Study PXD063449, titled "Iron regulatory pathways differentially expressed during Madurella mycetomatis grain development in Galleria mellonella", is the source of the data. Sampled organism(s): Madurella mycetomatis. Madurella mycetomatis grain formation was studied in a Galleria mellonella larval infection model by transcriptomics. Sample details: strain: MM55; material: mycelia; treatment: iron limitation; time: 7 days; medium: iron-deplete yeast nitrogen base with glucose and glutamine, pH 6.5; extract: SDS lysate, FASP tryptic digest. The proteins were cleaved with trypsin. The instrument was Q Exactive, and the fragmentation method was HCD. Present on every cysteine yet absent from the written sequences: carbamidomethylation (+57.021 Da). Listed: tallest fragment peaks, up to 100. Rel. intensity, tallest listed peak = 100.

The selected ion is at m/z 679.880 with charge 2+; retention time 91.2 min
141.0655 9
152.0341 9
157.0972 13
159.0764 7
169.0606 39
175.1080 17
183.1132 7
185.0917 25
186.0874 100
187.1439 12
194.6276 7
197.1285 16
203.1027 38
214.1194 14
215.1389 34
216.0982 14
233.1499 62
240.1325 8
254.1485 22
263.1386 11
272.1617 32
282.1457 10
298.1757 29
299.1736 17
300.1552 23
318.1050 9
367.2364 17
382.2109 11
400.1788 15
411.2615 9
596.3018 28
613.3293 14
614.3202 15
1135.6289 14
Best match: GQLTNVEGLLTTL - probable
Molecular formula: C59H103N15O21
Theoretical neutral mass: 1357.7453 Da
Explained intensity: 63%
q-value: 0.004
Species: Madurella mycetomatis
Cleavage: one end was not made by the enzyme
Order taken from the database: G1-Q2, T4-V6, E7-T11, T12-L13
Assigned peaks: 233.1499 y2 | 186.0874 b2 | 299.1736 b3 | 613.3293 b6 | 215.1389 y2-18 | 169.0606 b2-17 | 282.1457 b3-17 | 382.2109 b4-18 | 596.3018 b6-17 | 175.1080 int(TT-28) | 185.0917 int(TT-18) | 203.1027 int(TT) | 214.1194 int(NV) | 216.0982 int(TN) | 300.1552 int(EGL)